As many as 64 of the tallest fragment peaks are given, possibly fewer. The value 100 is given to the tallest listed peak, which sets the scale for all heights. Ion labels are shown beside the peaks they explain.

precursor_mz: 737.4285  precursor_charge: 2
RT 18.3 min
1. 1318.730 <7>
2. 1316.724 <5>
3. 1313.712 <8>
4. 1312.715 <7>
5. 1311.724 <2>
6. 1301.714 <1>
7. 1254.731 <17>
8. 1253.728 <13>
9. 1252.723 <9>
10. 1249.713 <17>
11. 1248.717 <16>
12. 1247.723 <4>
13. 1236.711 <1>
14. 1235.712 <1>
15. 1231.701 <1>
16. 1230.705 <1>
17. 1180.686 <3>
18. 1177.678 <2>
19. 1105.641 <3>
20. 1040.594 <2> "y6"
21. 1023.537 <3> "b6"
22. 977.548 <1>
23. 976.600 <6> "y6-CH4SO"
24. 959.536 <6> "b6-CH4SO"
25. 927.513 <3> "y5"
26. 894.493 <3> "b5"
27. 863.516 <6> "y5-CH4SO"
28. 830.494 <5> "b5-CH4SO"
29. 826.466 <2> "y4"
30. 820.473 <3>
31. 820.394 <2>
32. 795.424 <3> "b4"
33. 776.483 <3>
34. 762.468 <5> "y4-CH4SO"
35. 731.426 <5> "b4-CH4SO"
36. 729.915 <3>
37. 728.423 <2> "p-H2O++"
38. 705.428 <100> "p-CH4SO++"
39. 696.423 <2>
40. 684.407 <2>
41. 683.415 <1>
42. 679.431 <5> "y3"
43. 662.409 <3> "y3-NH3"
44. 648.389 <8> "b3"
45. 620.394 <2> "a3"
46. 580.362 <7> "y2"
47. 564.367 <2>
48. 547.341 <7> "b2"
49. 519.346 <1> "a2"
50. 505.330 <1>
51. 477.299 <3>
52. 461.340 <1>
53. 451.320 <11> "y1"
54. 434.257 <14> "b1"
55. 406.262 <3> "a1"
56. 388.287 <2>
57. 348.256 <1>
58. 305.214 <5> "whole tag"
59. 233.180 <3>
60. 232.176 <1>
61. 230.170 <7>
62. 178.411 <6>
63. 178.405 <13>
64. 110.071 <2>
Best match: (tmtpro)-ELTM(ox)VEK(tmtpro)
How sure: 99%
PTMs: a TMTpro tag on the N-terminus, oxidation on M4 and a TMTpro tag on K7
Error: +1.3 ppm
Matched intensity: 55%
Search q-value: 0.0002
Protein's organism: Homo sapiens
Precursor neutral mass: 1472.842 Da

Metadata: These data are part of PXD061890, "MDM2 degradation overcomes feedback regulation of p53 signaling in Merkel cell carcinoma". Material from Homo sapiens was analysed. Enzyme used for proteolysis: trypsin. Mass spectrometer Orbitrap Fusion Lumos, fragmentation HCD.